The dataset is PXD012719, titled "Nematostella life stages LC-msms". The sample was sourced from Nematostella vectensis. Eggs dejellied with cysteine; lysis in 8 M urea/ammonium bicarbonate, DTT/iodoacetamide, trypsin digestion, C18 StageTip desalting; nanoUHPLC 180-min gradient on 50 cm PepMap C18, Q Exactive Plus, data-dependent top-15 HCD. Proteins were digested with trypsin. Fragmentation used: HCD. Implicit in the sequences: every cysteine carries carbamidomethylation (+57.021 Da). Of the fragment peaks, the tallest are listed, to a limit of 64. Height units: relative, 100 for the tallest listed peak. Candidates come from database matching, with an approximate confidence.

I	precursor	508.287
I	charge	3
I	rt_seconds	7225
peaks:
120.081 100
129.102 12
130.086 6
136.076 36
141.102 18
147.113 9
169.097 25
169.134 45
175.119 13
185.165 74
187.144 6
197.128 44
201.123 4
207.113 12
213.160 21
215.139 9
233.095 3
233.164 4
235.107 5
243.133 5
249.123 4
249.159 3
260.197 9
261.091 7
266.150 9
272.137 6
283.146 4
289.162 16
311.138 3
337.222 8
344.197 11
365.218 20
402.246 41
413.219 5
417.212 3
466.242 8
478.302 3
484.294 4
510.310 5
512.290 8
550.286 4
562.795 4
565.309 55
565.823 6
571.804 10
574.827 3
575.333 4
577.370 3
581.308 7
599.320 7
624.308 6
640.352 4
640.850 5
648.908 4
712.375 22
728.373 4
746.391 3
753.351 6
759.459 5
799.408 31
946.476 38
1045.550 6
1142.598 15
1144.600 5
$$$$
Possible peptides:
1. LVPAPVFSFYLNR (99%)
Molecular formula: C75H111N17O17 | Theoretical neutral mass: 1521.8344 Da | Backbone bonds with an ion: 10 of 12 | Measured neutral mass: 1521.839 Da
Explained peaks:
175.119 y1+
289.162 y2+
402.246 y3+
565.309 y4+
712.375 y5+
799.408 y6+
946.476 y7+
1045.550 y8+
1142.598 y9+
571.804 y9++
213.160 b2+
478.302 b5+
577.370 b6+
272.137 y2-NH3+
562.795 y9-H2O++
185.165 a2+
141.102 int PA-CO
169.097 int PA
169.134 int VP-CO
197.128 int VP
207.113 int FS-CO
235.107 int FS
266.150 int PAP
283.146 int FY-CO
311.138 int FY
344.197 int PVF
365.218 int VPAP
512.290 int PAPVF
599.320 int PAPVFS
120.081 immonium F
136.076 immonium Y